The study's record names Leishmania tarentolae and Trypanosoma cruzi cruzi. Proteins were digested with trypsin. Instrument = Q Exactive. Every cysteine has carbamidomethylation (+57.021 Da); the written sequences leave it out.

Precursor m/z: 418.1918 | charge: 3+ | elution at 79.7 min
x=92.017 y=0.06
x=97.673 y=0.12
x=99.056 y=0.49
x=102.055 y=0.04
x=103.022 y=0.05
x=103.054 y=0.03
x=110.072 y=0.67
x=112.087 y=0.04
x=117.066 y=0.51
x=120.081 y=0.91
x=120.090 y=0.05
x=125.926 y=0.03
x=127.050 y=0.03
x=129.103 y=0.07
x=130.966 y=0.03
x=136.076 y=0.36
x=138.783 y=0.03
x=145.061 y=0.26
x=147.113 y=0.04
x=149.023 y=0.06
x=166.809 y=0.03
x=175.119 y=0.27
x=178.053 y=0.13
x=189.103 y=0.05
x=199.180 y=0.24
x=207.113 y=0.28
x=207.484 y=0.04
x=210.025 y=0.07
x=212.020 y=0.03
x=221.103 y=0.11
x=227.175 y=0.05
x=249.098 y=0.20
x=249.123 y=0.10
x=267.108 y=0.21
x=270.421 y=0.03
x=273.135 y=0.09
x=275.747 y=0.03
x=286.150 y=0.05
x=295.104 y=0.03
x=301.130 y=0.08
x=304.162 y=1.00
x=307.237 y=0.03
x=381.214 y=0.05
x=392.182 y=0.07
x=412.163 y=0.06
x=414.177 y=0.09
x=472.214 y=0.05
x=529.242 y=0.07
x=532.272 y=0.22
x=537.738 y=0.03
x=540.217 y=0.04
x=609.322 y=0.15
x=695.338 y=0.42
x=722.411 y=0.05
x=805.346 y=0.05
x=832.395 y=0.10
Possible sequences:
1. GSFEHYLDER - almost certain
Mods: none; Intensity explained: 68%; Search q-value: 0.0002; Organism: Leishmania tarentolae; Measured neutral mass: 1251.554 Da; Residues the ladder does not order: G1-S2, F3-E4, L7-D8
Peak assignments:
304.162  y2
120.081  imm(F)
110.072  imm(H)
117.066  a2
695.338  y5
136.076  imm(Y)
175.119  y1
145.061  b2
532.272  y4
267.108  int. EH
249.098  int. EH-H2O
832.395  y6
414.177  int. FEH
273.135  int. HY-CO
301.130  int. HY
529.242  int. HYLD
392.182  int. YLD
472.214  y7-H2O^2
286.150  y2-H2O
102.055  imm(E)
112.087  imm(R-NH3)
540.217  b5-H2O
127.050  b2-H2O